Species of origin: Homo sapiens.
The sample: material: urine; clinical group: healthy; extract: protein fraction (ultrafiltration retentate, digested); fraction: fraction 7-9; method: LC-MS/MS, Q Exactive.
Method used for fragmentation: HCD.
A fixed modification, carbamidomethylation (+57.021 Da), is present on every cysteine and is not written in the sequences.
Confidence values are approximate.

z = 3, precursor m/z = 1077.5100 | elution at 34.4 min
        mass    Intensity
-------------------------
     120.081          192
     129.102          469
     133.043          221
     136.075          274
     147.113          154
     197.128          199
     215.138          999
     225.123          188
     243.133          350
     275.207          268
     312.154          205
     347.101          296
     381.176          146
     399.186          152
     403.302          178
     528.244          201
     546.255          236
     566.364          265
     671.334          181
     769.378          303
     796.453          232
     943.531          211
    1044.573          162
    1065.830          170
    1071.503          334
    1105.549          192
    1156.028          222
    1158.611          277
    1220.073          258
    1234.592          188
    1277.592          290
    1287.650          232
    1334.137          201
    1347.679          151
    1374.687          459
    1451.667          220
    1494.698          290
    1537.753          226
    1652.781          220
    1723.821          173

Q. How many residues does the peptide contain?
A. Its length is 27 residues.

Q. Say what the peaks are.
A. {"147.113": "y1", "275.207": "y2", "403.302": "y3", "566.364": "y4", "796.453": "y6", "943.531": "y7", "1044.573": "y8", "1158.611": "y9", "1287.650": "y10", "1374.687": "y11", "1537.753": "y12", "769.378": "y12²⁺", "1652.781": "y13", "1723.821": "y14", "1156.028": "y19²⁺", "1220.073": "y20²⁺", "1277.592": "y21²⁺", "1334.137": "y22²⁺", "1494.698": "y25²⁺", "243.133": "b2", "1105.549": "b10", "1234.592": "b11", "1347.679": "b12", "129.102": "y1-H2O", "225.123": "b2-H2O", "312.154": "b3-H2O", "399.186": "b4-H2O", "546.255": "b5-H2O", "215.138": "a2", "1071.503": "prec-H2O³⁺", "347.101": "int CAD", "120.081": "F immonium", "133.043": "C(cam) immonium", "136.075": "Y immonium"}

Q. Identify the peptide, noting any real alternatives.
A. ELSSFIDKGQELCADYSENTFTEYKKK - very high

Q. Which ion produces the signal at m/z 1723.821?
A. Ion y14 is the peak at m/z 1723.821: the last 14 residues (ADYSENTFTEYKKK), charge 1+.

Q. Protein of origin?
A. Vitamin D-binding protein (GC, P02774), residues 395 to 421.